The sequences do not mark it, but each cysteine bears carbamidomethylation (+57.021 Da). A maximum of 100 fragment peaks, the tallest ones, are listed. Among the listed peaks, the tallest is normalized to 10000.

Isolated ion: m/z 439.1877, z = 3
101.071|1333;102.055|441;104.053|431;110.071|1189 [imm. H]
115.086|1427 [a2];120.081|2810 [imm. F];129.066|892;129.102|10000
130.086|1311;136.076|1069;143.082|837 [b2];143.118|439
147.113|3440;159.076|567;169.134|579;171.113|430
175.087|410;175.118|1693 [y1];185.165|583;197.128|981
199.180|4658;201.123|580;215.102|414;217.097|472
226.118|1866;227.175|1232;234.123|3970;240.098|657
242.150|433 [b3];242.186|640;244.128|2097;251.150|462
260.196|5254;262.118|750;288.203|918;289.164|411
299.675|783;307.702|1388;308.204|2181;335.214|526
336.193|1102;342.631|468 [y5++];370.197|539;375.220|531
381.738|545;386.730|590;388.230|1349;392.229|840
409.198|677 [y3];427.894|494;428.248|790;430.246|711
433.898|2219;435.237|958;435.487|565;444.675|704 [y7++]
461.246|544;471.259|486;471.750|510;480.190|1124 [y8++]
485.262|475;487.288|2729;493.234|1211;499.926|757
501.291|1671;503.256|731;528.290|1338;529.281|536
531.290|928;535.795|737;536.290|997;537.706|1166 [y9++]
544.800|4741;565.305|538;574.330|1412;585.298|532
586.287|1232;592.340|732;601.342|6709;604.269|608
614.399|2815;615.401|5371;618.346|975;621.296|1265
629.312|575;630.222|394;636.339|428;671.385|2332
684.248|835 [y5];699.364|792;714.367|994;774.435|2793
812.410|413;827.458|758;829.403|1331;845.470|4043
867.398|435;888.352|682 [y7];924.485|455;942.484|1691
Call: AAVDAGFCDHD(-h2o)R 30%; alternatively AAVDAGFCD(-h2o)HDR 5%
Same sequence; the site is what is uncertain.

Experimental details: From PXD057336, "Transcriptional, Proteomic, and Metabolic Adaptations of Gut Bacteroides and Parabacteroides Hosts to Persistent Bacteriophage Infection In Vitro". Enzyme: trypsin. The mass spectrometer used was Orbitrap Exploris 480, with HCD as the fragmentation method.